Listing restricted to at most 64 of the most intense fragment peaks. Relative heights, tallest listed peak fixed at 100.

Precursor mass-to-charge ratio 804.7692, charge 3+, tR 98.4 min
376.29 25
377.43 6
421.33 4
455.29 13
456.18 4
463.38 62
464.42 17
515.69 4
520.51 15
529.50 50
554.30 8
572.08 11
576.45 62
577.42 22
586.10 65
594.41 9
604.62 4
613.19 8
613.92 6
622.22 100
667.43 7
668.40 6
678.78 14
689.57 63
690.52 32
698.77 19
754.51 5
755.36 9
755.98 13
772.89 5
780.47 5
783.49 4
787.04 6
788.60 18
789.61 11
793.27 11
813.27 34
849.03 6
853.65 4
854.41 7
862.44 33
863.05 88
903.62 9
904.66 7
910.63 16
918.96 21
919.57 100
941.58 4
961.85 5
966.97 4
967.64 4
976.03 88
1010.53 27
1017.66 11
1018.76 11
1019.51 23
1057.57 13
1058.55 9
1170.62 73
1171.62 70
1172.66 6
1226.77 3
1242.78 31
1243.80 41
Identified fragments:
mz,ion
622.22,y9²⁺
1170.62,b8
586.10,b8²⁺
689.57,y4
576.45,y3
463.38,y2
529.50,b7²⁺
813.27,b12²⁺
862.44,b13²⁺
690.52,y4 13C
1242.78,y9
376.29,y1
1019.51,b16²⁺
918.96,b14²⁺
698.77,b10²⁺
788.60,y5
464.42,y2 13C
678.78,y10²⁺
1057.57,b7
789.61,y5 13C
1017.66,y7
903.62,y6
594.41,b3
1058.55,b7 13C
755.36,b11²⁺
377.43,y1 13C
754.51,b4
853.65,b13-H2O²⁺
421.33,b5²⁺
Sequence: (tmt)-NLHC(cam)SSELPQNDVLLSK(tmt) (high, 99%)
PTMs: a TMT 6/10/11-plex tag on the N-terminus, carbamidomethylation on C4 and a TMT 6/10/11-plex tag on K17
Chemical formula: C98[13C]8H176N26[15N]2O33S
Bond coverage: 12 of 16
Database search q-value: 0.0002
From protein: Protein TASOR 2 (TASOR2, Q5VWN6)
Location: 556-572
Measured neutral mass: 2411.286 Da

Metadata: Species: Homo sapiens. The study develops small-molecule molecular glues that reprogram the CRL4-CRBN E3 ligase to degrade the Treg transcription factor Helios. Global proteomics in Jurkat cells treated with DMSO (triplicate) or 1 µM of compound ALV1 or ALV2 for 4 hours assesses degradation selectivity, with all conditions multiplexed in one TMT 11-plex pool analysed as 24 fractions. Conditions of this sample: run type: fraction series; strain: Jurkat; material: cells; health: T-cell acute lymphoblastic leukemia cell line; time: 4 hours; tmt channels: vehicle (DMSO) x3, ALV1 1 µM, ALV2 1 µM; fraction: 22. The peptides result from digestion with trypsin. The instrument was Orbitrap Fusion Lumos, and the fragmentation method was CID. Low-resolution MS/MS; allow 0.5 m/z on fragment masses.